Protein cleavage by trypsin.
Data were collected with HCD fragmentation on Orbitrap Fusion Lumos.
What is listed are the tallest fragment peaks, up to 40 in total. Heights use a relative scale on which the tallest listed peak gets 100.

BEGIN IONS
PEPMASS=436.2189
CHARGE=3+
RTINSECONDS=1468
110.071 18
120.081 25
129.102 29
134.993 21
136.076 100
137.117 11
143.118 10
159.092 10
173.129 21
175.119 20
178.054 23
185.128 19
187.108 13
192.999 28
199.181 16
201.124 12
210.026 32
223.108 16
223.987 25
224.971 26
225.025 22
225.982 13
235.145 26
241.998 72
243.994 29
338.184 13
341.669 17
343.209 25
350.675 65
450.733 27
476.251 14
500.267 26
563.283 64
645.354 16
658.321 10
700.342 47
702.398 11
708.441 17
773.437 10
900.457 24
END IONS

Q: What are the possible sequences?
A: GSYVSIHSSGFR(+10.01)
P(correct): 0.99

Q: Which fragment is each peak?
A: {"110.071": "imm(H)", "120.081": "imm(F)", "136.076": "imm(Y)", "173.129": "internal-SI-CO", "185.128": "y1", "187.108": "internal-VS", "201.124": "internal-SI", "338.184": "internal-SIH", "341.669": "y6-H2O++", "350.675": "y6++", "450.733": "y8++", "476.251": "y4", "500.267": "y9++", "563.283": "y5", "700.342": "y6", "900.457": "y8"}

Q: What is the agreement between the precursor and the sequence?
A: theoretical_mz=436.2186; error=+0.6 ppm.